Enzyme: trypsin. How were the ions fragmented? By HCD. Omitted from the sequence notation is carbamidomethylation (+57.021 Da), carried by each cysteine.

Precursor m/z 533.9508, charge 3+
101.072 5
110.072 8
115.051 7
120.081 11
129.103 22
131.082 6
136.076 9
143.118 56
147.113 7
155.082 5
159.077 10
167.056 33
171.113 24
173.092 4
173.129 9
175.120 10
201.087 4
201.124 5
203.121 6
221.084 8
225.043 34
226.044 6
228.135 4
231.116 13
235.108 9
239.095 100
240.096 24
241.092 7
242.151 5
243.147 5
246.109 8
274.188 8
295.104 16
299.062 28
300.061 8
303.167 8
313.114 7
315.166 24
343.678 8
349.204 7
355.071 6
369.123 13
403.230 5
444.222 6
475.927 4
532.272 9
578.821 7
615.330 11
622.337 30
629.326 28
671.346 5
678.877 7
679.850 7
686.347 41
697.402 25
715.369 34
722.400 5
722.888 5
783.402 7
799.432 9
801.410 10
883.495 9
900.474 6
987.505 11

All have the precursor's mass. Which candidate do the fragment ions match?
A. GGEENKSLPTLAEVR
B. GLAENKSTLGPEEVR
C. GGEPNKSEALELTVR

B; GLAENKSTLGPEEVR.

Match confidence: 99%
Ion assignments: 143.118 is a2 | 171.113 is b2 | 175.120 is y1 | 242.151 is b3 | 274.188 is y2 | 315.166 is y5²⁺ | 343.678 is y6²⁺ | 403.230 is y3 | 532.272 is y4 | 615.330 is y11²⁺ | 629.326 is y5 | 679.850 is y12²⁺ | 686.347 is y6 | 715.369 is y13²⁺ | 783.402 is b8-H2O | 799.432 is y7 | 801.410 is b8 | 900.474 is y8 | 987.505 is y9